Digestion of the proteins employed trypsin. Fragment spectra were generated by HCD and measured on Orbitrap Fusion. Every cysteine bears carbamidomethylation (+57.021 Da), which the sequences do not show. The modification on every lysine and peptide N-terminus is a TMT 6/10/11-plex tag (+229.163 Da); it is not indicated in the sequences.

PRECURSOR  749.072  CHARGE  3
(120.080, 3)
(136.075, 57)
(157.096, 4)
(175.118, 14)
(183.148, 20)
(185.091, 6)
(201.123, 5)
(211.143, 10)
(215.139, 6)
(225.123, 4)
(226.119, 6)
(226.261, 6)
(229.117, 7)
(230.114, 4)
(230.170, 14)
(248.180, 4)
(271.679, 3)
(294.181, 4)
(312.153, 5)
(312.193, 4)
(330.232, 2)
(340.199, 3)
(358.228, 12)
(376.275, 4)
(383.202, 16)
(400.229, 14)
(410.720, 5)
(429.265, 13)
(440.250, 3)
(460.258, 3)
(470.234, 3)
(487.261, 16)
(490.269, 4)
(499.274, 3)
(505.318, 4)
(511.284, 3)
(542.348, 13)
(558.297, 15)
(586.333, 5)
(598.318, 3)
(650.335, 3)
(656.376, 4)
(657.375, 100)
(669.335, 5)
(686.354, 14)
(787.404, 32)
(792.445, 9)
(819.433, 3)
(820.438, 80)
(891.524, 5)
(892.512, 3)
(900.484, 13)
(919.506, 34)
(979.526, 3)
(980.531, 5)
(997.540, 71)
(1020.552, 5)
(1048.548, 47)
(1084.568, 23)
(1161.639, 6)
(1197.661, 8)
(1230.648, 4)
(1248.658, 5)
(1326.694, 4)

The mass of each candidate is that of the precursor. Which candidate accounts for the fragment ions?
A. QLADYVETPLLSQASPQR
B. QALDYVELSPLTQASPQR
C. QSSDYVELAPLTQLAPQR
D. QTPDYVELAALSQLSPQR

It's B: QALDYVELSPLTQASPQR.

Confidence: high, 99%
Assignments: [(136.075, "immonium Y"), (157.096, "int. SP-CO"), (175.118, "y1"), (183.148, "int. PL-CO"), (185.091, "int. SP"), (201.123, "int. LS"), (211.143, "int. PL"), (215.139, "int. LT"), (226.119, "int. PQ"), (229.117, "int. LD"), (230.114, "int. TQ"), (230.170, "intact tag"), (294.181, "int. PLT-H2O"), (312.193, "int. PLT"), (330.232, "a1"), (358.228, "b1"), (383.202, "y3-NH3"), (400.229, "y3"), (429.265, "b2"), (440.250, "int. PLTQ"), (470.234, "y4-NH3"), (487.261, "y4"), (490.269, "y9-H2O++"), (499.274, "y9++"), (511.284, "int. PLTQA"), (542.348, "b3"), (558.297, "y5"), (598.318, "int. PLTQAS"), (657.375, "b4"), (669.335, "y6-NH3"), (686.354, "y6"), (787.404, "y7"), (792.445, "a5"), (820.438, "b5"), (900.484, "y8"), (919.506, "b6"), (979.526, "y9-H2O"), (997.540, "y9"), (1020.552, "a7"), (1048.548, "b7"), (1084.568, "y10"), (1161.639, "b8"), (1197.661, "y11"), (1230.648, "b9-H2O"), (1248.658, "b9"), (1326.694, "y12")]